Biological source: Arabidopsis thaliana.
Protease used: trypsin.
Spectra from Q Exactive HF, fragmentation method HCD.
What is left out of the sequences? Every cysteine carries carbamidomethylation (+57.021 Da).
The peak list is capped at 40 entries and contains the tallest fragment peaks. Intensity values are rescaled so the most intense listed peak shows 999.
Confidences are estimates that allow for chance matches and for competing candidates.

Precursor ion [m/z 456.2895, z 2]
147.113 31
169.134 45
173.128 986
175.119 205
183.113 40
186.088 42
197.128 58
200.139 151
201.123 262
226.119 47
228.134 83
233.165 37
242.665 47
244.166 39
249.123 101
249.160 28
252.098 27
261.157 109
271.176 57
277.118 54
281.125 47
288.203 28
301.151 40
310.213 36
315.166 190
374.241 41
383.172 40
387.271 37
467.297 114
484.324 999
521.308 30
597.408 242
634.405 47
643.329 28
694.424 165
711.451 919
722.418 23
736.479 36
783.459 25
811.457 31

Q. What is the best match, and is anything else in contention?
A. SLNLPVLR (prob. 0.99)

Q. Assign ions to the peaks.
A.
mz,ion
169.134,internal PV-CO
173.128,a2
175.119,y1
183.113,b2-H2O
197.128,internal PV
200.139,internal LN-CO
201.123,b2
228.134,internal LN
242.665,y4++
271.176,y2-NH3
288.203,y2
310.213,internal LPV
315.166,b3
387.271,y3
467.297,y4-NH3
484.324,y4
597.408,y5
694.424,y6-NH3
711.451,y6

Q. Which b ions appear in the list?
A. b2 and b3.

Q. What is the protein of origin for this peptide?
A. 12S seed storage protein CRD (CRD, Q9ZWA9), residues 306 to 313 (other genes whose proteins hold it: 2).

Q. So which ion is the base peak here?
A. m/z 484.324: y4, the last 4 residues (PVLR), charge 1+.